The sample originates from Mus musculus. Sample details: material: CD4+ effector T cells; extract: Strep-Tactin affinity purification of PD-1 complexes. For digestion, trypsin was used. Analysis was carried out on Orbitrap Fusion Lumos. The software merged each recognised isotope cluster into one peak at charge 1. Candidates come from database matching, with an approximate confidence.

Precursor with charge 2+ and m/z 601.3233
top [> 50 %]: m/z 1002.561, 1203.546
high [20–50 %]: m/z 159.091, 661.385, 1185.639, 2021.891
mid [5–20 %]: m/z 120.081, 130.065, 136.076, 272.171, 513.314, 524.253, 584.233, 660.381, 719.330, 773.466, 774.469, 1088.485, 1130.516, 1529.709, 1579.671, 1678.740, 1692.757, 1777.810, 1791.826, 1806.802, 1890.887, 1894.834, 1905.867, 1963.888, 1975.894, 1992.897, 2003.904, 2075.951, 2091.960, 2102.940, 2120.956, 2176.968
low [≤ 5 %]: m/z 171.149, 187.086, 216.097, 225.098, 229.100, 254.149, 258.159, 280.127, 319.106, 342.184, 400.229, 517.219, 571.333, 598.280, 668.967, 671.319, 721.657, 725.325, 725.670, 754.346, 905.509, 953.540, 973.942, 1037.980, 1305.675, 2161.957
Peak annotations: 120.081 is Imm-F; 272.171 is y_2; 280.127 is b_3-H2O; 400.229 is y_3; 513.314 is y_4; 524.253 is b_5-H2O; 660.381 is y_5; 671.319 is b_6-H2O; 773.466 is y_6
Best candidate: EAPMLFIQPR
Confidence: highly likely
Mods: none
Chemical formula: C55H88N14O14S
Precursor mass error: -0.4 ppm
Intensity explained: 9%
Cleavages seen: 5 of 9
Measured neutral mass: 1200.632 Da
Stretches of unproven order: E1-M4, P9-R10